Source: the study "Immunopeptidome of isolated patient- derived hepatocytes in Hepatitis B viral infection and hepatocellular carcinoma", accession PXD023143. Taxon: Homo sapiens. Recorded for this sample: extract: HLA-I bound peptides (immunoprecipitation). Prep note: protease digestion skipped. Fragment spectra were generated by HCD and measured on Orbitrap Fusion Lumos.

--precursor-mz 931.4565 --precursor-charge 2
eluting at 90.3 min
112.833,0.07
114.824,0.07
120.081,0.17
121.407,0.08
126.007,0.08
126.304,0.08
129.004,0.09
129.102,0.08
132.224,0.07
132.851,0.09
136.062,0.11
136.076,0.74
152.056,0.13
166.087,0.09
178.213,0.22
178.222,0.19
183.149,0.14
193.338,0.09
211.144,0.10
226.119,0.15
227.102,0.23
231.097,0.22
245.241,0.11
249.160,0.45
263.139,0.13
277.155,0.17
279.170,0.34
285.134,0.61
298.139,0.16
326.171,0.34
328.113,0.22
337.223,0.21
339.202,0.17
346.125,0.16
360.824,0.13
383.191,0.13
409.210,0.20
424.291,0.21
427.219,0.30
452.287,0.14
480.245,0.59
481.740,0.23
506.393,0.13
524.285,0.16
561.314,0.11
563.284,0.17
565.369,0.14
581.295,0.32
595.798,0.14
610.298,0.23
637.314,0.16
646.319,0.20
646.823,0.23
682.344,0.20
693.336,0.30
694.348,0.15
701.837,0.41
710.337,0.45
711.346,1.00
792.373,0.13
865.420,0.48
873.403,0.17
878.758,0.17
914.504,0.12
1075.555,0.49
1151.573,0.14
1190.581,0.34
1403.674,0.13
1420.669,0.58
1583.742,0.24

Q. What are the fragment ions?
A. 166.09 (y1 +F), 279.17 (y2 +L), 285.13 (b2 +FH), 610.30 (b5 +PEV), 711.35 (b6 +T), 865.42 (b8 +PG), 481.74 (b9 2+ +P), 1075.56 (b10 +I), 1190.58 (b11 +D), 595.80 (b11 2+), 646.32 (b12 2+ +T), 1420.67 (b13 +E), 1583.74 (b14 +Y), 792.37 (b14 2+), 693.34 (b6-H2O), 637.31 (b12-H2O 2+), 701.84 (b13-H2O 2+), 183.15 (int PI-CO), 211.14 (int PI), 227.10 (int PE), 231.10 (int TE), 249.16 (int YL-CO), 277.16 (int YL), 326.17 (int PEV), 328.11 (int DTE-H2O), 346.13 (int DTE), 383.19 (int GPID), 427.22 (int PEVT), 480.25 (int PGPID), 581.30 (int PEVTPG), 120.08 (imm F), 136.08 (imm Y), 646.82 (b12 2+ M+1)

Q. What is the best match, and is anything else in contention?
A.
1) FHPEVTPGPIDTEYLF (99%)

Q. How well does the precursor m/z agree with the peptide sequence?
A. Theoretical m/z 931.4540; mass error +2.7 ppm.

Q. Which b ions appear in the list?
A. b2, b5, b6, b8, b9, b10, b11, b12, b13 and b14.

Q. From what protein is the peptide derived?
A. Carbamoyl-phosphate synthase [ammonia], mitochondrial (CPS1, P31327), residues 376 to 391.